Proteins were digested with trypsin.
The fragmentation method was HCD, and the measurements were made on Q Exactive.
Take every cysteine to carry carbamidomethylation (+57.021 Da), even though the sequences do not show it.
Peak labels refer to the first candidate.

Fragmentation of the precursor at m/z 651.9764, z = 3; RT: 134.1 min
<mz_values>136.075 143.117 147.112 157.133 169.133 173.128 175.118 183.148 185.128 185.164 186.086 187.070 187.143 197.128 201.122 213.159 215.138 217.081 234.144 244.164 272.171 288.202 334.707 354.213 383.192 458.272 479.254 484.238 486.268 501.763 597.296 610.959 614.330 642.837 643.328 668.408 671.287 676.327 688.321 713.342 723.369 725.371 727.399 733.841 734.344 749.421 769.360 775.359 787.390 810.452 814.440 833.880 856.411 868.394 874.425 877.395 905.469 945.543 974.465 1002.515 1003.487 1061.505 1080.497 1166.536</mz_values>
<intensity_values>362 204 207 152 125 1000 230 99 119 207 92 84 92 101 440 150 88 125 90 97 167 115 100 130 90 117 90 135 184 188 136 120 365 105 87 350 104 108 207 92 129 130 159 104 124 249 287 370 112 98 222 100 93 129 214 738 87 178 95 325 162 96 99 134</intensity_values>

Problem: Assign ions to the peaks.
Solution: {"Imm-Y": 136.075, "y(1)": 147.112, "a(2)": 173.128, "b(2)": 201.122, "internal-SE": 217.081, "y(2)": 234.144, "y(4)": 484.238, "y(6)": 688.321, "y(13) 2+": 733.841, "y(13) 2+ 13C": 734.344, "y(14) 2+": 769.360, "y(7)": 775.359, "y(15) 2+": 833.880, "y(8)-H2O": 856.411, "y(16)-H2O 2+": 868.394, "y(8)": 874.425, "y(16) 2+": 877.395, "y(10)": 1166.536}

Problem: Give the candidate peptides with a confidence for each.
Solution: SLSEAGN(deam)KYEVSGFSYSK
Posterior probability: 95%